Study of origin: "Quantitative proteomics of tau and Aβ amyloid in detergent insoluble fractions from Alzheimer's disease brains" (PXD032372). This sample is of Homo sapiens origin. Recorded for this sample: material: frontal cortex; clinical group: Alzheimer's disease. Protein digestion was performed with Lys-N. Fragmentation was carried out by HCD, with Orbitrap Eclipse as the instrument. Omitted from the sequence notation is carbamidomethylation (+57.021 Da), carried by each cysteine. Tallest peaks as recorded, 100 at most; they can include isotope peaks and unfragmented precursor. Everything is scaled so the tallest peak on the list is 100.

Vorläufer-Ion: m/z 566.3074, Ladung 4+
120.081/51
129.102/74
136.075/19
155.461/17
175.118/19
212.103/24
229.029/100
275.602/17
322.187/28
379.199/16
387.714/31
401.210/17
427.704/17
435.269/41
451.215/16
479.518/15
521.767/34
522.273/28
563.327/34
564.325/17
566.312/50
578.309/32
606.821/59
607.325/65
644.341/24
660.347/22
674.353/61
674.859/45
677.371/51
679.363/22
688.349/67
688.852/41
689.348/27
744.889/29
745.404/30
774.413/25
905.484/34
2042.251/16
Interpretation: KEAQTSFLHLGYLPNQLFR
Confidence: near certain, 99%
Modified residues: none; Chemical formula: C105H160N28O28; Explained intensity: 59%; Bond coverage: 11 of 18; Observed mass: 2261.200 Da; Cleavage: one end was not made by the enzyme; Stretches of unproven order: K1-L8
Fragment assignments: 120.081 F immonium, 136.075 Y immonium, 175.118 y1, 212.103 int PN, 322.187 y2, 379.199 y6-NH3²⁺, 387.714 y6²⁺, 435.269 y3, 521.767 b9²⁺, 522.273 b9²⁺ isotope, 563.327 y4, 564.325 y4 isotope, 578.309 b10²⁺, 606.821 b11²⁺, 607.325 b11²⁺ isotope, 660.347 y5-NH3, 677.371 y5, 679.363 y11²⁺, 688.349 b12²⁺, 688.852 b12²⁺ isotope, 689.348 b12²⁺ 2nd isotope, 744.889 b13²⁺, 774.413 y6